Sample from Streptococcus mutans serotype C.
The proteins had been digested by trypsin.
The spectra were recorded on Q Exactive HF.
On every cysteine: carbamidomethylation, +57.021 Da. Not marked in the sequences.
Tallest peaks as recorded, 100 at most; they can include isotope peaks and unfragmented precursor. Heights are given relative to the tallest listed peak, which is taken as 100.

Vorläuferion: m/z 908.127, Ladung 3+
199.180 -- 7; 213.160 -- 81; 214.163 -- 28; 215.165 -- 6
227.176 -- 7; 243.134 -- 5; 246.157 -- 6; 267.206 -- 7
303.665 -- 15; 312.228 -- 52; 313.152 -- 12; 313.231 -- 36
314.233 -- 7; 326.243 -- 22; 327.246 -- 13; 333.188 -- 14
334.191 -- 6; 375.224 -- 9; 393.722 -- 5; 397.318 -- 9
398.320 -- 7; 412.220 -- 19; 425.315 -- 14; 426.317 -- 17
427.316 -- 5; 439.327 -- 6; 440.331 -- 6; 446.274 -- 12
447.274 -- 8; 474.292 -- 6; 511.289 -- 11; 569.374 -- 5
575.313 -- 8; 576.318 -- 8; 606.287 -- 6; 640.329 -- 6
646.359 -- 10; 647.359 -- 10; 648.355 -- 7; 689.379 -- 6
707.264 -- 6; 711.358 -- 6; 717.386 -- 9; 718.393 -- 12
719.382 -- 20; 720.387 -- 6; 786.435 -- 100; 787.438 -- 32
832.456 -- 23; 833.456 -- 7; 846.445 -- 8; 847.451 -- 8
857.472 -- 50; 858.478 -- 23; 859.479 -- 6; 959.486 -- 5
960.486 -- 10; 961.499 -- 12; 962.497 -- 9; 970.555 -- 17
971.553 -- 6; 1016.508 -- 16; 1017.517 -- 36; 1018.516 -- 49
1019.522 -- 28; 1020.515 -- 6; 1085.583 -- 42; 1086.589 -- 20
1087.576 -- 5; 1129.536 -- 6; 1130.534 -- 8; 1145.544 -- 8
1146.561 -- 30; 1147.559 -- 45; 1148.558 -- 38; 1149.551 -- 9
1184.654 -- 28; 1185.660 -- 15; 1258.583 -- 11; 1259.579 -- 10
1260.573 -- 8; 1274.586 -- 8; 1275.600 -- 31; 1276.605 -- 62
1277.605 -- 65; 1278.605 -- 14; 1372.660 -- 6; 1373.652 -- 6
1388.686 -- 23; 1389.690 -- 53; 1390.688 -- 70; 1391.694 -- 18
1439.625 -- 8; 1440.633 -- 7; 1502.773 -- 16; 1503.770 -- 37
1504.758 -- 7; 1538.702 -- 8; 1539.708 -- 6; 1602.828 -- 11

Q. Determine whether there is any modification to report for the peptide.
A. No, none to report.

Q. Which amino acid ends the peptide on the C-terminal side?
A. The residue is lysine (K).

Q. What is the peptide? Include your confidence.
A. TKDNFLICSSESGVVDIAPSQVVEK - 99%

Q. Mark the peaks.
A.
313.15: internal PSQ
375.22: y3
393.72: y7²⁺
412.22: internal PSQV
474.29: y4
511.29: internal PSQVV
606.29: b5
640.33: internal PSQVVE
689.38: y6
786.44: y7
787.44: y7+i
832.46: b7
833.46: b7+i
857.47: y8
858.48: y8+i
859.48: y8+2i
970.56: y9
971.55: y9+i
1085.58: y10
1086.59: y10+i
1184.65: y11
1185.66: y11+i
1538.70: b14
1539.71: b14+i

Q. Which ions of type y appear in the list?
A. y3, y4, y6, y7, y8, y9, y10 and y11.

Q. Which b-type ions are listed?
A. b5, b7 and b14.

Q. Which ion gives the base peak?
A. The ion y7 gives the peak at m/z 786.435; it corresponds to the last 7 residues (PSQVVEK), charge 1+.